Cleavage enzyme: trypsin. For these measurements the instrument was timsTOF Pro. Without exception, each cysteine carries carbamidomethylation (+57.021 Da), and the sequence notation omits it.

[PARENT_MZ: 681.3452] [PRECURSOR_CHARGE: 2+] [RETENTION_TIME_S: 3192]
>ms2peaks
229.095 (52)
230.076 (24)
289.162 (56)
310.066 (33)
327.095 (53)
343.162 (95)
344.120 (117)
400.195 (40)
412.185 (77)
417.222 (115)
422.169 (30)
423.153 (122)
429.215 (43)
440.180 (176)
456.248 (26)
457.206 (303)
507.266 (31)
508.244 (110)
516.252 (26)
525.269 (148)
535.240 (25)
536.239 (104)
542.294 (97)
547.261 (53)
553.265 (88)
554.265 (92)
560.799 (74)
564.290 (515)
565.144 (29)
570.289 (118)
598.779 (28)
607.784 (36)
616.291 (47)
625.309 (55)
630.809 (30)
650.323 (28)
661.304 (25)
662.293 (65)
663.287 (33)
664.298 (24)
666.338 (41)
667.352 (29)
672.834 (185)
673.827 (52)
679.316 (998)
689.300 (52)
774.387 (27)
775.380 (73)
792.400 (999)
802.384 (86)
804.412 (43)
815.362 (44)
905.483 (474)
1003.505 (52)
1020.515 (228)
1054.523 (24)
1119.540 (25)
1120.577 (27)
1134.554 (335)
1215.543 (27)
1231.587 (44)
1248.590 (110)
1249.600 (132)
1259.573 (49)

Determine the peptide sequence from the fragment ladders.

Given a precursor m/z of 681.3452 and a charge of 2+, the neutral mass equals 1360.676 Da.

With water plus a proton (19.018) as the starting point, the y ladder from the C-terminus reads:
y2 289.162: +270.144 = a gap (could be N + R, in either order)
y3 417.222: +128.060 = Q
y4 564.290: +147.068 = F
y5 679.316: +115.026 = D
y6 792.400: +113.084 = L/I
y7 905.483: +113.083 = L/I
y8 1020.515: +115.032 = D
y9 1134.554: +114.039 = N
y10 1248.590: +114.036 = N
Intact peptide (MH+) less the final y ion: 113.09 = L/I

Start at 1.007 (a proton) and follow the b series from the N-terminus:
b? 457.206: +456.199 = a gap that this step does not resolve
b? 570.289: +113.083 = L/I

Reading, N- to C-terminus: LNNDLLDFQ[gap 270.144] (unresolved stretches are given as masses). Any L could be I.

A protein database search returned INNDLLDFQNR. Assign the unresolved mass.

The gap of 270.144 is NR, calculated 270.144.
Total: 1360.674 Da calculated, 1360.676 Da from the precursor.

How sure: 99%
Identified fragments:
792.40 → y6
679.32 → y5
564.29 → y4
905.48 → y7
1134.55 → y9
457.21 → b4
1020.52 → y8
672.83 → prec-NH3(2+)
440.18 → b4-NH3
1249.60 → y10+i
570.29 → b5
344.12 → NND internal
417.22 → y3
1248.59 → y10
542.29 → a5
343.16 → NDL internal
553.27 → b5-NH3
775.38 → y6-NH3
662.29 → y5-NH3
289.16 → y2
547.26 → y4-NH3
229.10 → NN internal
616.29 → y10-NH3(2+)
400.20 → y3-NH3
774.39 → y6-H2O
456.25 → NDLL internal
661.30 → y5-H2O
230.08 → ND internal